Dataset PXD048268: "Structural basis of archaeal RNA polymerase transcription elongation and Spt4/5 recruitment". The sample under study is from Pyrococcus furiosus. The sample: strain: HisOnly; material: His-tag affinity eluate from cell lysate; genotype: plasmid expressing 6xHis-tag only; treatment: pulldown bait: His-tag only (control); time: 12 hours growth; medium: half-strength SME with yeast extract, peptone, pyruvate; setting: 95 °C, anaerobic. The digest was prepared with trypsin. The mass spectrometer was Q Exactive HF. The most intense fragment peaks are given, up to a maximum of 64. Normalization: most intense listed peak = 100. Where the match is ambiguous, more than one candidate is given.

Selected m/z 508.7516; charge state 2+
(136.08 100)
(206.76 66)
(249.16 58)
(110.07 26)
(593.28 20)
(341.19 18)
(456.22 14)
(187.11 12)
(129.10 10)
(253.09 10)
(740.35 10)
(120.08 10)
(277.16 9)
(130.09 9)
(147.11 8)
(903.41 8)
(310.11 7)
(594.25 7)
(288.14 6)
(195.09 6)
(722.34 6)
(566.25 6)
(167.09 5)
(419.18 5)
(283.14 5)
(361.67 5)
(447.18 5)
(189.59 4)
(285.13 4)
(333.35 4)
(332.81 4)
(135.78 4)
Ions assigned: {"y1": 147.11, "y3": 341.19, "y4": 456.22, "y5": 593.28, "y6": 740.35, "y7": 903.41, "b2": 277.16, "y1-H2O": 129.10, "y1-NH3": 130.09, "y5-H2O²⁺": 288.14, "y6-H2O²⁺": 361.67, "a2": 249.16, "internal-GH-CO": 167.09, "internal-GH": 195.09, "internal-HD": 253.09, "internal-FH": 285.13, "internal-HDG": 310.11, "internal-HDGH": 447.18, "immonium H": 110.07, "immonium F": 120.08, "immonium Y": 136.08}
Top hit: IYFHDGHK [firm]
Mods: none
Molecular formula: C48H65N13O12
Error: +1.1 ppm
Matched intensity: 74%
Bonds covered: 6 of 7
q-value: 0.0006
Protein match: Solute-binding protein family 5 domain-containing protein (PF0190, Q8U499)
Location: 133-140
Species: Pyrococcus furiosus
Measured neutral mass: 1015.489 Da
Stretches of unproven order: G6-H7